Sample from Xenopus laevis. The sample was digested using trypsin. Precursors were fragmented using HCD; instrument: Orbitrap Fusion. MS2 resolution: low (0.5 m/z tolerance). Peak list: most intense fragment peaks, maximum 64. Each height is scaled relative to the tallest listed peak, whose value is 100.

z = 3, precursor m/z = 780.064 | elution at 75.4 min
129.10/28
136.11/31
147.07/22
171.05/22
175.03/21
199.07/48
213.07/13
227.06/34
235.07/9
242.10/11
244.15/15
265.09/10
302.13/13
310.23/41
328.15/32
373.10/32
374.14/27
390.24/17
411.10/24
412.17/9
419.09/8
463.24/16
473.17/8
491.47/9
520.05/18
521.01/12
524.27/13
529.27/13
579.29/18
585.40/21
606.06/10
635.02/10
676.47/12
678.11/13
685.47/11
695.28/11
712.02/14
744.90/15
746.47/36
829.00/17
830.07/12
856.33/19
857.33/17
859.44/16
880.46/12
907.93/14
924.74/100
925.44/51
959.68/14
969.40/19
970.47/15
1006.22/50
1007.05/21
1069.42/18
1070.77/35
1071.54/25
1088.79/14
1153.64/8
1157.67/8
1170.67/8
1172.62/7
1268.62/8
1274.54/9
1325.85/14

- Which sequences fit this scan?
  1) TPEYPNGREIIVICNDITYK (almost certain, 99%)

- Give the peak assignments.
  y1-H2O 129.10 | imm. Y 136.11 | y1 147.07 | a2 171.05 | b2 199.07 | y2 310.23 | b3 328.15 | y3 411.10 | y3 iso1 412.17 | b4-H2O 473.17 | y4 524.27 | b10^2 579.29 | b12-H2O^2 676.47 | b12^2 685.47 | y19^3 746.47 | y7 856.33 | b16^2 907.93 | y16^2 924.74 | y8 969.40 | y17^2 1006.22 | y18^2 1070.77 | b10 1157.67

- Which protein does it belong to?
  acetyl-CoA carboxylase (LOC108715603, A0A1L8HZX3), residues 1747 to 1766.

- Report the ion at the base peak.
  The ion y16^2 accounts for m/z 924.74: the last 16 residues (PNGREIIVICNDITYK), charge 2+.

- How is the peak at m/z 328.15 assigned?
  For m/z 328.15, the assignment is b3: the first 3 residues (TPE), charge 1+.

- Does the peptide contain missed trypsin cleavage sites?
  1, C-terminal to R8.